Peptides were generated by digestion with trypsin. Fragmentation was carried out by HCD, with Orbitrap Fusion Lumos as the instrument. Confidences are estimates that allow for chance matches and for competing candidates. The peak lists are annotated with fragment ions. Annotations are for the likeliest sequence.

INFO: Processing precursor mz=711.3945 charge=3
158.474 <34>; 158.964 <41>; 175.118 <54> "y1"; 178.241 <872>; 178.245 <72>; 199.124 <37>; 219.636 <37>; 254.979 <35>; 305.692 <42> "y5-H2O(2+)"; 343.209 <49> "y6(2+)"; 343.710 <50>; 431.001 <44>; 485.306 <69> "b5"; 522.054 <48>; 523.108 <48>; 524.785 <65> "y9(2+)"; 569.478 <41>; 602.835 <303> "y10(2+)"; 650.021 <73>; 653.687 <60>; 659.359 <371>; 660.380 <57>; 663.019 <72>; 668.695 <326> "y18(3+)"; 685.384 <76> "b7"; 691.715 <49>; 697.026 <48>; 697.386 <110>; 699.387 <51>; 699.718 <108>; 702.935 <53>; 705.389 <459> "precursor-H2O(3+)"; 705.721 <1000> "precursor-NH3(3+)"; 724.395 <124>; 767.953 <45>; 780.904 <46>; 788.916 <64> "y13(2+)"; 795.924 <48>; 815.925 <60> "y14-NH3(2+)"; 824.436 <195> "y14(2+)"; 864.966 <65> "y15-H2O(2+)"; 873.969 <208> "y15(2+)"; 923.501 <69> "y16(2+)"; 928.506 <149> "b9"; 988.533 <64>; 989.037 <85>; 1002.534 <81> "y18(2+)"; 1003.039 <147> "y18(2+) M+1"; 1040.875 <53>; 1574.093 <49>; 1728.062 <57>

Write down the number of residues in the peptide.
The peptide has 19 residues.

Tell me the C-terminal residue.
Residue: arginine (R).

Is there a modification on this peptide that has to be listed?
No reportable modification.

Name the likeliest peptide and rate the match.
- KGTVVAEKDRPHEGTRPVR (99%)